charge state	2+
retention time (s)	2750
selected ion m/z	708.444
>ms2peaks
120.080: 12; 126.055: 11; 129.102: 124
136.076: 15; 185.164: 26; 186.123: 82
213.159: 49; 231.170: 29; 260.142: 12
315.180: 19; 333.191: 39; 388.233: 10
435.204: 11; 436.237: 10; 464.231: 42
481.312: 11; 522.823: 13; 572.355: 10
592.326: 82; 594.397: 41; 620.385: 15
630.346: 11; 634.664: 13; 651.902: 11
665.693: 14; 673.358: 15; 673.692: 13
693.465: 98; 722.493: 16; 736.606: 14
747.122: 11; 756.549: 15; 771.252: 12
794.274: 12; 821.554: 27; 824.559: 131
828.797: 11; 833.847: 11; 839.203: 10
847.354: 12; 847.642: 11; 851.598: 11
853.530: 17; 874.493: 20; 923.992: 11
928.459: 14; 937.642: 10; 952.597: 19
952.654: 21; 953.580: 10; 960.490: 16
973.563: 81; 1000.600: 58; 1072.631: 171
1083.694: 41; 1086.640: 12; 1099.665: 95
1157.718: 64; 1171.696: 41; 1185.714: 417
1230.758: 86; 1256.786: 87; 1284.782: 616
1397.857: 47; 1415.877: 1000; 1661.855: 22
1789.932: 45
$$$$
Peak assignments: y2 +VL at 231.170, y8 at 824.559, y9 +K at 952.654, y10 +M at 1083.694, y11 +F at 1230.758, b2 +GK at 186.123, b3 +F at 333.191, b4 +M at 464.231, b5 +K at 592.326, b8 +PGK at 874.493, b9 +V at 973.563, b10 +V at 1072.631, b11 +L at 1185.714, b12 +V at 1284.782, y2-H2O at 213.159, b3-H2O at 315.180, a4 at 436.237, a11 at 1157.718, a12 at 1256.786, precursor at 1415.877, MK internal at 260.142, PGKVV internal at 481.312, PGKVVL internal at 594.397, immonium F at 120.080
Candidate: GKFMKPGKVVLVL
Certainty: near certain
Mods: none
Calculated mass: 1414.8734 Da
Bonds covered: 9 of 12
From protein: Large ribosomal subunit protein eL27 (RPL27, P61356)
Taxon: Bos taurus
Measured neutral mass: 1414.873 Da
Order taken from the database: G1-K2, P6-K8

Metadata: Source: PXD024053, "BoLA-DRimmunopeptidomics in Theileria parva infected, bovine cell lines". The sample analysed here came from Bos taurus. Digestion: none; peptides measured without protease treatment.